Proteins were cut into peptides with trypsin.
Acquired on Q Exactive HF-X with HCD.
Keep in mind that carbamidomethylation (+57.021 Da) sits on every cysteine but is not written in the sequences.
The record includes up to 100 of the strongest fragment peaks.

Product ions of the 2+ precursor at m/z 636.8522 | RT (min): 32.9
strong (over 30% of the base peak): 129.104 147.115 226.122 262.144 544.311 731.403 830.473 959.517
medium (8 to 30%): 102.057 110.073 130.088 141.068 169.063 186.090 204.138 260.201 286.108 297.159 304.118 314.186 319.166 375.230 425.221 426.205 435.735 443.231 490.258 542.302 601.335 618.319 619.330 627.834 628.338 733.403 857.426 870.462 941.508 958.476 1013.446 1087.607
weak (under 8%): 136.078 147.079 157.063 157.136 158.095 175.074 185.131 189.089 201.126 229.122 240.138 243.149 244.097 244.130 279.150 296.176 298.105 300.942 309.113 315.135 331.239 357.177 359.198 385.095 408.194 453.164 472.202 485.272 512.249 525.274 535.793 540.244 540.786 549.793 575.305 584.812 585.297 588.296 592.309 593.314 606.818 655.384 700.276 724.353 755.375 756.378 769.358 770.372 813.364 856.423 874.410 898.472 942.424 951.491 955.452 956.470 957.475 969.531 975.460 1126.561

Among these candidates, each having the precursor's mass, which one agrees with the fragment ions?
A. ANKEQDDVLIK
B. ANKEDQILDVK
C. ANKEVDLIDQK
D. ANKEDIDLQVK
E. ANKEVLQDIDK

Best fit: E
Matching the b and y ions to the spectrum gives 11 for A, 10 for B, 12 for C, 10 for D and 17 for E.

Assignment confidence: 99%
Explained peaks: 102.057 Imm-E, 129.104 y1-18, 130.088 y1-17, 147.115 y1, 158.095 a2, 169.063 b2-17, 186.090 b2, 201.126 EV-28 internal, 229.122 EV internal, 243.149 NK internal, 244.097 QD internal, 244.130 y2-18, 262.144 y2, 296.176 b3-18, 297.159 b3-17, 314.186 b3, 375.230 y3, 425.221 b4-18, 426.205 b4-17, 443.231 b4, 490.258 y4, 525.274 b5-17, 535.793 y9-17^2, 542.302 b5, 544.311 y9^2, 601.335 y10^2, 618.319 y5, 628.338 precursor-17^2, 655.384 b6, 731.403 y6, 830.473 y7, 898.472 b8, 941.508 y8-18, 959.517 y8, 1087.607 y9